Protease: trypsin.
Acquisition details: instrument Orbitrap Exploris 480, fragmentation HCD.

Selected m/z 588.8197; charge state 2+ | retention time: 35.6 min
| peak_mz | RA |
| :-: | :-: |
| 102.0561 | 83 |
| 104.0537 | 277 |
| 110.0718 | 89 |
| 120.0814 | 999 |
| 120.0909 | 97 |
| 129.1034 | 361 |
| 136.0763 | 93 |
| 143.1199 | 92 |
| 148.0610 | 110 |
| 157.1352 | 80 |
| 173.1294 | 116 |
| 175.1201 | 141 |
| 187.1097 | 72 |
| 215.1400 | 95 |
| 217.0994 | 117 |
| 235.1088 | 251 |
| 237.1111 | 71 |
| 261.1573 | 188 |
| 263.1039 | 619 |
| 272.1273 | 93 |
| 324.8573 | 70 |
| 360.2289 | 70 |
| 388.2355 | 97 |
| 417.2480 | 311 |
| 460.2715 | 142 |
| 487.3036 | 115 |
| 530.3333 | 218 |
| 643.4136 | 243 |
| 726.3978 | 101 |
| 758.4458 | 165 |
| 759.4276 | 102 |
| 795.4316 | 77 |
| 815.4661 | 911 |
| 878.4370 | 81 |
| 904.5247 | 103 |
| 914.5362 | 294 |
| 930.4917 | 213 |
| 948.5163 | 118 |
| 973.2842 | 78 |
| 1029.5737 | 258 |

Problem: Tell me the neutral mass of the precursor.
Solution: The calculation (m/z − 1.00728) × 2 returns 1175.625 Da.

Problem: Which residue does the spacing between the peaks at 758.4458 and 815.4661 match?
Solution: Delta = 57.0203; match: glycine (G) (residue mass 57.0215).

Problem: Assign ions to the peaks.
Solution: 261.1573 (y3), 360.2289 (y4), 417.2480 (y5), 530.3333 (y6), 643.4136 (y7), 758.4458 (y8), 815.4661 (y9), 914.5362 (y10), 263.1039 (b2), 129.1034 (y1-18), 187.1097 (y2-17), 235.1088 (a2), 272.1273 (internal DVG), 120.0814 (immonium F)

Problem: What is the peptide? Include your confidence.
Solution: FDVGDILGVGGK
Posterior probability: 99%

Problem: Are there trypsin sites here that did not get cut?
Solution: No, none.

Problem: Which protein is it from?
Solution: Lysine--tRNA ligase (lysS, A0A8S0W1U6), residues 98 to 109.